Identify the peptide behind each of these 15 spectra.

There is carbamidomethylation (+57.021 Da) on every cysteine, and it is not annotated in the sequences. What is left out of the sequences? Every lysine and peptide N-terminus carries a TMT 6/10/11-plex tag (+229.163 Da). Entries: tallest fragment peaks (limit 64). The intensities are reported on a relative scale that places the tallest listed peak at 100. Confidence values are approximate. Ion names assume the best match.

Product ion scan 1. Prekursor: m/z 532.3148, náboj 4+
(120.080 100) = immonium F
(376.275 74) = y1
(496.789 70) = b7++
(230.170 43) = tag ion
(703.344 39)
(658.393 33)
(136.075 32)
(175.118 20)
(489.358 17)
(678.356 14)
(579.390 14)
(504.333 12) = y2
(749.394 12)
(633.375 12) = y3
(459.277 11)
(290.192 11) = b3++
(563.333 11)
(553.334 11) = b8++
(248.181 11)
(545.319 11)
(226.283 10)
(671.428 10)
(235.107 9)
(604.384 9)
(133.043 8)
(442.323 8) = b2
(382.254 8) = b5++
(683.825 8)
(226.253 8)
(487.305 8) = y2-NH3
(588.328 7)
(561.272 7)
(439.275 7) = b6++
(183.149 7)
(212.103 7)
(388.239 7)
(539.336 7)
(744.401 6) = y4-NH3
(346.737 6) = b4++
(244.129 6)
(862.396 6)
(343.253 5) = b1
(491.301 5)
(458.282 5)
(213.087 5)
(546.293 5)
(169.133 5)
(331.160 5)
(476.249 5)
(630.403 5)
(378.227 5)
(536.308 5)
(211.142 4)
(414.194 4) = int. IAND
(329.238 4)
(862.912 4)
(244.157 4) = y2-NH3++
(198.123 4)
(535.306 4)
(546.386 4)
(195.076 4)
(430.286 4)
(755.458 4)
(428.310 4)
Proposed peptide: IVHIANDLFLQEQK, 99%
Mods: only the fixed ones | Precursor mass error: -0.0 ppm | Share of listed intensity explained: 48% | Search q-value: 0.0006 | Source protein: Phosphorylase b kinase regulatory subunit alpha, skeletal muscle isoform (PHKA1, P46020) | Neutral mass: 2125.230 Da

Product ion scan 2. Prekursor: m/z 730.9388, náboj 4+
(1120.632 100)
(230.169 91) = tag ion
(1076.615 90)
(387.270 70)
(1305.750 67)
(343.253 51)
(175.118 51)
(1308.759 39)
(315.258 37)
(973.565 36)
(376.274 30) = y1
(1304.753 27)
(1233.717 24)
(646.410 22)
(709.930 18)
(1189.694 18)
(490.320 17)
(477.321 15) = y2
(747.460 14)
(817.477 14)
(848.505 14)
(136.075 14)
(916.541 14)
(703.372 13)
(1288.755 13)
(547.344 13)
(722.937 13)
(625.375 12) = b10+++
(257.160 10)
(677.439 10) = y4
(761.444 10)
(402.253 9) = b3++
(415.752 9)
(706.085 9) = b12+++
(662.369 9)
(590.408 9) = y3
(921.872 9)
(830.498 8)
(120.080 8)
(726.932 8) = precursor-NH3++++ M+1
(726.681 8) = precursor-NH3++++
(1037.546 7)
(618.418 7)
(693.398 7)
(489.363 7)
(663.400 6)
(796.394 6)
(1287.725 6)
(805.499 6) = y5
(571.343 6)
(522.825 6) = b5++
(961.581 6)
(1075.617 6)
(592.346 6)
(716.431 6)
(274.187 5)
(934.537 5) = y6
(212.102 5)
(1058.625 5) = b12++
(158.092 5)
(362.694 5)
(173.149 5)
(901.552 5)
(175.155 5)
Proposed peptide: KSEIQTLKEEIEQSLTK, 90%
Mods: only the fixed ones | Precursor mass error: -1.5 ppm | Share of listed intensity explained: 19% | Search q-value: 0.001 | Source protein: E3 ubiquitin/ISG15 ligase TRIM25 (TRIM25, Q14258) | Neutral mass: 2919.726 Da

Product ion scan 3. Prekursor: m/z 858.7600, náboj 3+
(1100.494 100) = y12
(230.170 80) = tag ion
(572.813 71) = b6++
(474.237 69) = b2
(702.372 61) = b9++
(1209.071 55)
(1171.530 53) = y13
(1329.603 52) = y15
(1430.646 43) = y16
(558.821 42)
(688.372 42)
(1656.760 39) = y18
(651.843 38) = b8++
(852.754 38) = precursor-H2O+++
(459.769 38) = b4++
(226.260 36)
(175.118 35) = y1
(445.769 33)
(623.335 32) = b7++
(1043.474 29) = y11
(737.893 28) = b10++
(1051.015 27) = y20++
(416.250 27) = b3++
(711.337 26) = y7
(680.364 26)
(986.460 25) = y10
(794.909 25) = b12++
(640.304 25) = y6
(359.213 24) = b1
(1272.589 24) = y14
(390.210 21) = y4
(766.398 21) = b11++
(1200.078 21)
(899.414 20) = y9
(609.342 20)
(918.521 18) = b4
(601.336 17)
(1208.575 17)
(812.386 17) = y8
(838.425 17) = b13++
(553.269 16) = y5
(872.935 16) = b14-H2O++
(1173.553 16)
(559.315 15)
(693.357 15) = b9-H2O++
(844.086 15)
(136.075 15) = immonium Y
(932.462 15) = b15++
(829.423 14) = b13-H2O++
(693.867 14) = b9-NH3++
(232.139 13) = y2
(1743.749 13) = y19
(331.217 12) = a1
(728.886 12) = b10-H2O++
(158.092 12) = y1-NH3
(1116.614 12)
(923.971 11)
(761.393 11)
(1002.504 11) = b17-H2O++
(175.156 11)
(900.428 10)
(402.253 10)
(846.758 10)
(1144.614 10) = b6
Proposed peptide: EDKSPETGTAGGSSTASYSAGR, 99%
Mods: only the fixed ones | Precursor mass error: -1.1 ppm | Share of listed intensity explained: 75% | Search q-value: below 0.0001 | Source protein: Biorientation of chromosomes in cell division protein 1-like 1 (BOD1L1, Q8NFC6) | Neutral mass: 2573.258 Da

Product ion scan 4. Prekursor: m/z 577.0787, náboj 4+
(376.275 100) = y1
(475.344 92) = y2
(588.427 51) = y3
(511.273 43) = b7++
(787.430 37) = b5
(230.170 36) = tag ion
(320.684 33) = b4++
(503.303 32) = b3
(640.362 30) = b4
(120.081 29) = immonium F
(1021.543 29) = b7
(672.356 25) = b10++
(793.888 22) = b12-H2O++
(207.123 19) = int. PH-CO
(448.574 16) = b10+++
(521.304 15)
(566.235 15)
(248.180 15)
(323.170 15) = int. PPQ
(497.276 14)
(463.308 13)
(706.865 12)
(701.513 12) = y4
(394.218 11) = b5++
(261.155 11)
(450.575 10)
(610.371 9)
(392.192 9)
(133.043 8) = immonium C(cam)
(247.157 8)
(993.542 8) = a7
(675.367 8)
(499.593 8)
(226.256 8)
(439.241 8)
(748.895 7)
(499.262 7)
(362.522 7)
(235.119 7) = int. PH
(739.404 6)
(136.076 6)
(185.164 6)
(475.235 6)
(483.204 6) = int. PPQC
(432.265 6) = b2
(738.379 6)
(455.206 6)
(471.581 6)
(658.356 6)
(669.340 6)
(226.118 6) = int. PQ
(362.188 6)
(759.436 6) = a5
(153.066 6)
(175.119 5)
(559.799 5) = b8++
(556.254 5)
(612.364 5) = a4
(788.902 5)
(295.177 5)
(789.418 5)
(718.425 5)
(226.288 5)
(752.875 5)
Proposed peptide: TTAHFPHPPQCTLLVK, 99%
Mods: only the fixed ones | Precursor mass error: +1.7 ppm | Share of listed intensity explained: 70% | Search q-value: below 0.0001 | Source protein: ER membrane protein complex subunit 1 (EMC1, Q8N766) | Neutral mass: 2304.286 Da

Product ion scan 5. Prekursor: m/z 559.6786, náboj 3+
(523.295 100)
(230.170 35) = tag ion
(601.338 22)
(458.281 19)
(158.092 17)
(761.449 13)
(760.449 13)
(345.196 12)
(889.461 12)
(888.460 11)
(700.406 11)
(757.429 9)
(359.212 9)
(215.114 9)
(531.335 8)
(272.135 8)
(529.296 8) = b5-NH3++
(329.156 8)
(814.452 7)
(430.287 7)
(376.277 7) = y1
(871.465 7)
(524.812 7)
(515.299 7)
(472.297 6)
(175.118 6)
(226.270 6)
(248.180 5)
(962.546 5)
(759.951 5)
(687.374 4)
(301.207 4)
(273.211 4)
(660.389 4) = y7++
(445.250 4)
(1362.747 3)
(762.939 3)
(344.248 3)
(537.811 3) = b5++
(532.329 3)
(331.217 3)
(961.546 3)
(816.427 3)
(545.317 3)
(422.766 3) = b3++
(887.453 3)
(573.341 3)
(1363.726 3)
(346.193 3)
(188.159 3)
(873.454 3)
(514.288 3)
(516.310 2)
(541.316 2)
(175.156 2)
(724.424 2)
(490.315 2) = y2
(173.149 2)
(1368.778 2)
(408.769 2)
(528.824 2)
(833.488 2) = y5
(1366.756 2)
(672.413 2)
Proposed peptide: QKETELNK, 90%
Mods: only the fixed ones | Precursor mass error: +3.7 ppm | Share of listed intensity explained: 13% | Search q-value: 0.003 | Source protein: DNA repair protein RAD50 (RAD50, Q92878) | Neutral mass: 1676.014 Da

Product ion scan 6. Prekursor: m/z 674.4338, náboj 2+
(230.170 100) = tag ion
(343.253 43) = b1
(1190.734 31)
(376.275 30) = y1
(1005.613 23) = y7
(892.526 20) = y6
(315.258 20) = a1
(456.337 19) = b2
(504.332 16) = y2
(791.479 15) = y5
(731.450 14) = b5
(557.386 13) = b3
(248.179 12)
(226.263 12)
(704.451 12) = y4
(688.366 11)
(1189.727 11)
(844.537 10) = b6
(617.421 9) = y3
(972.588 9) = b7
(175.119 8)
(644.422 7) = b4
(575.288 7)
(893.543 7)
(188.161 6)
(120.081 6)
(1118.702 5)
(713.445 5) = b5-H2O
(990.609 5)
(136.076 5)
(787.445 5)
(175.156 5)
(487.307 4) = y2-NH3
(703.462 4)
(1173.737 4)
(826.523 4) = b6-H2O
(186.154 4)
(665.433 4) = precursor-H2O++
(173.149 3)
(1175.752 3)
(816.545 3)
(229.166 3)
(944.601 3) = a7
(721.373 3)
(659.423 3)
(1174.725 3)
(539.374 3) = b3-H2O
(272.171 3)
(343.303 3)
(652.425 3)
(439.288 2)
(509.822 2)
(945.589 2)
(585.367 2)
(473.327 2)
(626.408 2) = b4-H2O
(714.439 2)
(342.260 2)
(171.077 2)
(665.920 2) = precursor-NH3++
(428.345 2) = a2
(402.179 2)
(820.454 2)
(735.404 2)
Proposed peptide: LLTSSLQK, 99%
Mods: only the fixed ones | Precursor mass error: -0.6 ppm | Share of listed intensity explained: 66% | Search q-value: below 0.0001 | Source protein: Liprin-beta-1 (PPFIBP1, Q86W92) | Neutral mass: 1346.853 Da

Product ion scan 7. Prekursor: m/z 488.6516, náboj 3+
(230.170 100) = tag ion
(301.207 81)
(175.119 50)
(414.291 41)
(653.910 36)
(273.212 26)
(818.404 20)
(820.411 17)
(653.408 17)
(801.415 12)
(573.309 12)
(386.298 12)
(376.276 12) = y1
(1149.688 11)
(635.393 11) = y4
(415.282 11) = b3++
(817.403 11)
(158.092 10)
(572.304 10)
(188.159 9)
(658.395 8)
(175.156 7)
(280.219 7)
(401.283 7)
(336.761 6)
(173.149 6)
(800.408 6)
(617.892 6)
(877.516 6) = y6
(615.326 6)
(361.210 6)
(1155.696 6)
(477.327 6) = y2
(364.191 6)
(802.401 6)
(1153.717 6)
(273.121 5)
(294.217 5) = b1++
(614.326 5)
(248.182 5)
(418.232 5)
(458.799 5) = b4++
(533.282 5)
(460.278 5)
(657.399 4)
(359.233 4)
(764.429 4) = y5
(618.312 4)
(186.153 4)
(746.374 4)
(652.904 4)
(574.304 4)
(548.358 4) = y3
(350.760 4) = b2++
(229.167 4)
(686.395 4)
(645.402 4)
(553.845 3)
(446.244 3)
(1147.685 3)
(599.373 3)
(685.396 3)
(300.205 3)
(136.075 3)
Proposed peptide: KLESATK, 90%
Mods: only the fixed ones | Precursor mass error: +0.1 ppm | Share of listed intensity explained: 23% | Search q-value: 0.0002 | Source protein: Centrosomal protein of 120 kDa (CEP120, Q8N960) | Neutral mass: 1462.933 Da

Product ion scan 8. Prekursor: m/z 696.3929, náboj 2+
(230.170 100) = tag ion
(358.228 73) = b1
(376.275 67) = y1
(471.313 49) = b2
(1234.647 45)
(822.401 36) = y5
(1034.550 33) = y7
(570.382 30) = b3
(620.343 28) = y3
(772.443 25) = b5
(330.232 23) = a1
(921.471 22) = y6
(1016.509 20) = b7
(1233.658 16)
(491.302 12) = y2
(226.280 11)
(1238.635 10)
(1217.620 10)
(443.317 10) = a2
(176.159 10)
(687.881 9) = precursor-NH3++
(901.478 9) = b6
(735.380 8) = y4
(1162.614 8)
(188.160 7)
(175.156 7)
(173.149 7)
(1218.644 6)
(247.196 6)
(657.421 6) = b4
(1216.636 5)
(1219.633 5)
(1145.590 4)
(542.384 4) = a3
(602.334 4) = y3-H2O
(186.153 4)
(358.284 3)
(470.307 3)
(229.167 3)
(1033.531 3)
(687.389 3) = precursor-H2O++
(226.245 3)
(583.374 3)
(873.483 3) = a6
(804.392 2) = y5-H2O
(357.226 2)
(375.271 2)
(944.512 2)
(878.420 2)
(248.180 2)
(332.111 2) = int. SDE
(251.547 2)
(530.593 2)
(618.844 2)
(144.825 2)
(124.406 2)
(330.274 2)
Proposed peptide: QLVSDEDK, 99%
Mods: only the fixed ones | Precursor mass error: +0.2 ppm | Share of listed intensity explained: 74% | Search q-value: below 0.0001 | Source protein: Large ribosomal subunit protein uL3m (MRPL3, P09001) | Neutral mass: 1390.771 Da

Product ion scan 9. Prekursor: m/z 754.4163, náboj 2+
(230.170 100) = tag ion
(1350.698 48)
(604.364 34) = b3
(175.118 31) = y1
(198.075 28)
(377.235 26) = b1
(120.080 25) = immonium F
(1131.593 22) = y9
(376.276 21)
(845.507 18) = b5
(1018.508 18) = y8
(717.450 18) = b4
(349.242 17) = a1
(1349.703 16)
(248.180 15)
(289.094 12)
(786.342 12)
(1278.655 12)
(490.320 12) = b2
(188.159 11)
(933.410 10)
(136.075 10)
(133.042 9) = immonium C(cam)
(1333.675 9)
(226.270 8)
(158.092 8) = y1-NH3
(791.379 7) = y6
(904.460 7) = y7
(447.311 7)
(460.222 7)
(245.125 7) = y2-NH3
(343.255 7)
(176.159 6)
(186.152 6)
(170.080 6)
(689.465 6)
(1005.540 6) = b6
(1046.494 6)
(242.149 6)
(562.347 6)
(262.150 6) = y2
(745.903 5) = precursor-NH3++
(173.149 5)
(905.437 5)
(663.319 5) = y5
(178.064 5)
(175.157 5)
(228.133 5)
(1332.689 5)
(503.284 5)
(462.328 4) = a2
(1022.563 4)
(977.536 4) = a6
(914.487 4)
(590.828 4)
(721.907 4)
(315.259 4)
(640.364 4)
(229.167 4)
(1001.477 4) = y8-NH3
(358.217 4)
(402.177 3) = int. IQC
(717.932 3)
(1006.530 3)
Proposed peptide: FLNIQCQLSR, 99%
Mods: only the fixed ones | Precursor mass error: +0.0 ppm | Share of listed intensity explained: 53% | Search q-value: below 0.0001 | Source protein: 3'-5' exoribonuclease 1 (ERI1, Q8IV48) | Neutral mass: 1506.818 Da

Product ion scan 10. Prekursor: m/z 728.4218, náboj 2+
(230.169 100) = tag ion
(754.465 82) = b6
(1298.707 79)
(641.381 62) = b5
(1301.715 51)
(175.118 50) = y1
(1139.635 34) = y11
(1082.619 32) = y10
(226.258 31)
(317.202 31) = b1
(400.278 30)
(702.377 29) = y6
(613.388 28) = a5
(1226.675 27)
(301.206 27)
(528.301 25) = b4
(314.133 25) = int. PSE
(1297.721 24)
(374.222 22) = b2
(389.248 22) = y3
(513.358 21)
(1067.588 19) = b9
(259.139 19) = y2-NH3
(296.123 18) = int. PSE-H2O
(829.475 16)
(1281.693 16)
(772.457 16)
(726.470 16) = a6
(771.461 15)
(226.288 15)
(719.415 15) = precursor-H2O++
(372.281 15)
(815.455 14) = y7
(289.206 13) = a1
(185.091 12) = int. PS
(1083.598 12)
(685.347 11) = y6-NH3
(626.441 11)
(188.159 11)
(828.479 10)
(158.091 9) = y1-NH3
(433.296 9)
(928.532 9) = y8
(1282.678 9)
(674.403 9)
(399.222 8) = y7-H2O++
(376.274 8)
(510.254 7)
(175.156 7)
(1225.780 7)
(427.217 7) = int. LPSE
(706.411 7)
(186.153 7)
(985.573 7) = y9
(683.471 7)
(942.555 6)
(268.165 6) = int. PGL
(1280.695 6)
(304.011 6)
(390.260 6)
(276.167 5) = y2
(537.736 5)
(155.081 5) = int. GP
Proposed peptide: SGPGLLPSEITR, 99%
Mods: only the fixed ones | Precursor mass error: -0.4 ppm | Share of listed intensity explained: 58% | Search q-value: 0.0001 | Source protein: PHD and RING finger domain-containing protein 1 (PHRF1, Q9P1Y6) | Neutral mass: 1454.829 Da

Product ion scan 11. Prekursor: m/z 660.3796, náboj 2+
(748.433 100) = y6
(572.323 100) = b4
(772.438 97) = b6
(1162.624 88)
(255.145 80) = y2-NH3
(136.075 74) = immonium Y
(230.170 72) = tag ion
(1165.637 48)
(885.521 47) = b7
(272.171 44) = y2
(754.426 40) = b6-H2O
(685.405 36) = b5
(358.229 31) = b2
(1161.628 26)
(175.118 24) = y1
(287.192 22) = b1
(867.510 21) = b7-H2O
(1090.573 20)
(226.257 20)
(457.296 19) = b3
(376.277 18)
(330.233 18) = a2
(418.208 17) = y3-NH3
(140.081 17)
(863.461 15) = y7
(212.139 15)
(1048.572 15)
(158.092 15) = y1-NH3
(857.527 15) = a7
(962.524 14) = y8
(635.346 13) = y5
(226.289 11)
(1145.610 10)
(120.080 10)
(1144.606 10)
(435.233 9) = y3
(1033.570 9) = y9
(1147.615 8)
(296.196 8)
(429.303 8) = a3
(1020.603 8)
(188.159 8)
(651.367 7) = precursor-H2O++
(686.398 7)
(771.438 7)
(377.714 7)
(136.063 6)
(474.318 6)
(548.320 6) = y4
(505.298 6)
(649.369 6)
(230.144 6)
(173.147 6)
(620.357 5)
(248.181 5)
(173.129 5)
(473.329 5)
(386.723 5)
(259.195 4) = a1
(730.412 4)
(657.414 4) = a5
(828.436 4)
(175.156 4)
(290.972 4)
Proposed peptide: GAVDLSLYPR, 99%
Mods: only the fixed ones | Precursor mass error: -0.1 ppm | Share of listed intensity explained: 69% | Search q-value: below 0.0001 | Source protein: Menin (MEN1, O00255) | Neutral mass: 1318.745 Da

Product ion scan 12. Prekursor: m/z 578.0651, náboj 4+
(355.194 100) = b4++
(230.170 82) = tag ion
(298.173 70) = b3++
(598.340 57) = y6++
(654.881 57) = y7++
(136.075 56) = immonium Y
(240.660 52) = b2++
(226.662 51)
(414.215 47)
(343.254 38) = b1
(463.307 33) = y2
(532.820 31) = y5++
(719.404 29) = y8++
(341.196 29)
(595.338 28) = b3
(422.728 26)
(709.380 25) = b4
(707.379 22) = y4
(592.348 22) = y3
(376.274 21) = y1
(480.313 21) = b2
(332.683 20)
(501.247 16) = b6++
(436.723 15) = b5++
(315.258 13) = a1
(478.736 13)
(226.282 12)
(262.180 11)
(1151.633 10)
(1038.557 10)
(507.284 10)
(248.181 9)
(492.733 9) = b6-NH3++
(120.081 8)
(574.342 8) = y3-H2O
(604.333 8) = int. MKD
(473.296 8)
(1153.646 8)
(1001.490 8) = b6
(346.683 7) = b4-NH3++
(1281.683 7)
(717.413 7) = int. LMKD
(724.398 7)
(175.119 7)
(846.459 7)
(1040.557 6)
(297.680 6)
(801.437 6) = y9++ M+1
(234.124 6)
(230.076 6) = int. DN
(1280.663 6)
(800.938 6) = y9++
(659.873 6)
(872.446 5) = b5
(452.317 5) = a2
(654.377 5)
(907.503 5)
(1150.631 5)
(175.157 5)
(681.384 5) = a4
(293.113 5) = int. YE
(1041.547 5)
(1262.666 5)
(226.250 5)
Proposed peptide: LHDNYELMKDESK, 99%
Mods: only the fixed ones | Precursor mass error: -1.2 ppm | Share of listed intensity explained: 71% | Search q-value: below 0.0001 | Source protein: Bridge-like lipid transfer protein family member 2 (BLTP2, Q14667) | Neutral mass: 2308.231 Da

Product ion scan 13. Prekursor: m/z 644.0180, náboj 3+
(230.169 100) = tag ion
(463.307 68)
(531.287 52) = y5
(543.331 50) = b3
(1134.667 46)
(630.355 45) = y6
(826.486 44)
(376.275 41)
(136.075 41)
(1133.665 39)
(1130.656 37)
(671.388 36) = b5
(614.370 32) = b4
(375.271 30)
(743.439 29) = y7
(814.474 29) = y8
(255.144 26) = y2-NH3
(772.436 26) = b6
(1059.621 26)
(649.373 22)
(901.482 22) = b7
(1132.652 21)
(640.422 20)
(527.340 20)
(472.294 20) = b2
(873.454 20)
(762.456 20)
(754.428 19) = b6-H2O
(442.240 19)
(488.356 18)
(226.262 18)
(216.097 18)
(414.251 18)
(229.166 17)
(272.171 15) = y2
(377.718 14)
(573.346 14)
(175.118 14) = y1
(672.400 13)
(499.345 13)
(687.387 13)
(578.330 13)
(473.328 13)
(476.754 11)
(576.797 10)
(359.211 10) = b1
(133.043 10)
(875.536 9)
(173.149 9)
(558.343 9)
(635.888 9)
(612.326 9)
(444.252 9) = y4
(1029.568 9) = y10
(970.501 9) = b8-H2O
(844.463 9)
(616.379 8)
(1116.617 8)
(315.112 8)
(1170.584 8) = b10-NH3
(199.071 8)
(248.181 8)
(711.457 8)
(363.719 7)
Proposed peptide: ELAAGTESQALVSATPR, 99%
Mods: only the fixed ones | Precursor mass error: -2.5 ppm | Share of listed intensity explained: 40% | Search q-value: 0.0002 | Source protein: Kinetochore-associated protein NSL1 homolog (NSL1, Q96IY1) | Neutral mass: 1929.032 Da

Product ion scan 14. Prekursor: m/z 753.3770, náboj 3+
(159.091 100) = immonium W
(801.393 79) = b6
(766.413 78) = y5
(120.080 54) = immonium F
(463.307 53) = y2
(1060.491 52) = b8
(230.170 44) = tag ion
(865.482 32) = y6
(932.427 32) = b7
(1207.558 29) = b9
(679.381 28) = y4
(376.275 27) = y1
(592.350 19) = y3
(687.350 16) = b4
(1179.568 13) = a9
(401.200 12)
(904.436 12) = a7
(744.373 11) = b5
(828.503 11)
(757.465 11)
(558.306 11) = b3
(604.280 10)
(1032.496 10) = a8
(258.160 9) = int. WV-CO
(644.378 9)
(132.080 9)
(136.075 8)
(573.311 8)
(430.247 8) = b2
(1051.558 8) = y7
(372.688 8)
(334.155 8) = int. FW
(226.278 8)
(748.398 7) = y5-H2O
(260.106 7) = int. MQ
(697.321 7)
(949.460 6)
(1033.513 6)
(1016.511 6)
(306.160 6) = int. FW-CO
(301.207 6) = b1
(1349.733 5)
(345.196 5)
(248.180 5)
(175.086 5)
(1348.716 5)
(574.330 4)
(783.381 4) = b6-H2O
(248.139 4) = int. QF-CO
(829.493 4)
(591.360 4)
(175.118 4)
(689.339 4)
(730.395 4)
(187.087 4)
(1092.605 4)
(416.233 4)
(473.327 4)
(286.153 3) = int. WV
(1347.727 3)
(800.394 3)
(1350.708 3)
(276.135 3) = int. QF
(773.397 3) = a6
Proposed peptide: AEQEGGMQFWVSSESK, 99%
Mods: only the fixed ones | Precursor mass error: +0.0 ppm | Share of listed intensity explained: 80% | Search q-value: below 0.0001 | Source protein: CD109 antigen (CD109, Q6YHK3) | Neutral mass: 2257.109 Da

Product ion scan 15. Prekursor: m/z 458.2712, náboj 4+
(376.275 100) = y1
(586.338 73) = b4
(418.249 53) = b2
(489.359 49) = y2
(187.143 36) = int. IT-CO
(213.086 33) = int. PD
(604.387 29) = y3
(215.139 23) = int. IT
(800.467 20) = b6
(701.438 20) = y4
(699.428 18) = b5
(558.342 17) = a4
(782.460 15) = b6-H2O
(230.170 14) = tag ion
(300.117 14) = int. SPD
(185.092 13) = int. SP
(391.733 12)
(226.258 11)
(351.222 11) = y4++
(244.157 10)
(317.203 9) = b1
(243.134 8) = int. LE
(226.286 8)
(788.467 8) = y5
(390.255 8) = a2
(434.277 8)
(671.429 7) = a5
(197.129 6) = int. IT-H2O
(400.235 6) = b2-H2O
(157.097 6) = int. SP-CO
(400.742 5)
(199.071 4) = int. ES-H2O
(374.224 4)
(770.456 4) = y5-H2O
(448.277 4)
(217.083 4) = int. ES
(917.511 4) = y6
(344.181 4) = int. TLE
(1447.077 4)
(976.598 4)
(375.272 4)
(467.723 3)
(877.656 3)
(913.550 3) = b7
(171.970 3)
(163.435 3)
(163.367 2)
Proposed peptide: STPAITLESPDIK, 99%
Mods: only the fixed ones | Precursor mass error: +0.3 ppm | Share of listed intensity explained: 88% | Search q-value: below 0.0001 | Source protein: NADH-cytochrome b5 reductase 3 (CYB5R3, P00387) | Neutral mass: 1829.056 Da

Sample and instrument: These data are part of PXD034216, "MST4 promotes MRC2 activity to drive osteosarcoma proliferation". The analysed material came from Homo sapiens. The protein sample was treated with trypsin for digestion. Measured on Orbitrap Fusion (HCD).